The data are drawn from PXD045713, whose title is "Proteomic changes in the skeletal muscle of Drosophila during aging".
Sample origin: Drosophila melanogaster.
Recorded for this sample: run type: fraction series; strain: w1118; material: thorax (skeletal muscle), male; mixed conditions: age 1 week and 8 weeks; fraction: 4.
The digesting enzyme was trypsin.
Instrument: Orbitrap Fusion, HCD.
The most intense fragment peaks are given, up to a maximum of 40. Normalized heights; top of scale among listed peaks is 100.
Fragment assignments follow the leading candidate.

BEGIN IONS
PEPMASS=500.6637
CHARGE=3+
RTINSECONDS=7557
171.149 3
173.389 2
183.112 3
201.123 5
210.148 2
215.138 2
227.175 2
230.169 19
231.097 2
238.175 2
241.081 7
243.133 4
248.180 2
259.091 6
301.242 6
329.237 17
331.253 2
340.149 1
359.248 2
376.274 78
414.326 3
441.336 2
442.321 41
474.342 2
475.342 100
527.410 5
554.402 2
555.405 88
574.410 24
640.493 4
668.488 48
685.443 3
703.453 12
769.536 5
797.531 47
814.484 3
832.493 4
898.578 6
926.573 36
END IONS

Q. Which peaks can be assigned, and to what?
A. 475.342 y2, 555.405 b3, 376.274 y1, 668.488 b4, 797.531 b5, 442.321 b2, 926.573 b6, 574.410 y3, 230.169 cleaved tag, 329.237 b1, 703.453 y4, 241.081 int(EE-H2O), 259.091 int(EE), 898.578 a6, 301.242 a1, 769.536 a5, 527.410 a3, 640.493 a4, 243.133 int(LE), 832.493 y5, 685.443 y4-H2O, 814.484 y5-H2O, 414.326 a2, 231.097 int(EE-CO), 238.175 y2^2, 215.138 int(LE-CO), 359.248 y1-NH3, 227.175 int(LL)

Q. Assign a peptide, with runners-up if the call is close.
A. (tmt)-VLLLEEVVK(tmt) - 0.99